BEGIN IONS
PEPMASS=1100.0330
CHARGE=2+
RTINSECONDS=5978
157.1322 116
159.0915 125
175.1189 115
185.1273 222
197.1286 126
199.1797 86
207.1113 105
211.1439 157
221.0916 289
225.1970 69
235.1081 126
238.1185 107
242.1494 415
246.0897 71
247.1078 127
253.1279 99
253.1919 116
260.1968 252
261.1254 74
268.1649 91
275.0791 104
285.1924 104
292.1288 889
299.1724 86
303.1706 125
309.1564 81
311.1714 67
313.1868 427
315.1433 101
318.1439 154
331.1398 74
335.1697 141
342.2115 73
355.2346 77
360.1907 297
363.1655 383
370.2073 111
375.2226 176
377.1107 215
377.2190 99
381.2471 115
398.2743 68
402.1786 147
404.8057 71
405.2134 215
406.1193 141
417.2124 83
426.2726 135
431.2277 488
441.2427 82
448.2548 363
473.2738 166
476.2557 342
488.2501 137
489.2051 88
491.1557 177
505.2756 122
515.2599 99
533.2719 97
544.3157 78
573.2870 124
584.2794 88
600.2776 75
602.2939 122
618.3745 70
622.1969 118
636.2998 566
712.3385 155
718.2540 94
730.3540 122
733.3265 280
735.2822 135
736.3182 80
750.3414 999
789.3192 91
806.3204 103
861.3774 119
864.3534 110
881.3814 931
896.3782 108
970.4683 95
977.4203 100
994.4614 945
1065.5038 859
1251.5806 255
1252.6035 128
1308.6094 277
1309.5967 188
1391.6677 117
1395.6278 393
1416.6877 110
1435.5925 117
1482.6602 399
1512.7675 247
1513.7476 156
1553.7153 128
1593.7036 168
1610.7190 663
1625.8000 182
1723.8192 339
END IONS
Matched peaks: y6 750.34, y8 994.46, y7 881.38, int. AYG 292.13, y9 1065.50, y15 1610.72, y5 636.30, int. ALGA 313.19, int. GAL 242.15, y13 1482.66, y12 1395.63, int. AYGA 363.17, a5 448.25, b5 476.26, b17 1723.82, int. YG 221.09, y6-NH3 733.33, y11 1308.61, y10 1251.58, y2 260.20, b2 185.13, b4 405.21, int. C(cam)TD 377.11, int. NC(cam)TD 491.16, y3 375.22, y15-NH3 1593.70, int. SGWA 402.18, int. MNC(cam) 406.12, y14 1553.72, int. AY 235.11, imm. W 159.09, a2 157.13, y7-NH3 864.35, int. AY-CO 207.11, int. NC(cam) 275.08, int. GWA 315.14, a4 377.22, int. GALG 299.17, int. SGW 331.14, int. MN 246.09
Call: LAYGALGASSGWALMNC(cam)TDLK (confidence 0.98)
Modifications: carbamidomethylation on C17; Elemental formula: C96H151N25O30S2; Calculated mass: 2198.0500 Da; Explained intensity: 64%; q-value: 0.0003; Measured neutral mass: 2198.051 Da; Order taken from the database: L1-A2, Y3-G4, L20-K21

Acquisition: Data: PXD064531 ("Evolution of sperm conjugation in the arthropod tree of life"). Protein digestion was performed with trypsin. The experiment used Orbitrap Fusion Lumos as its mass spectrometer.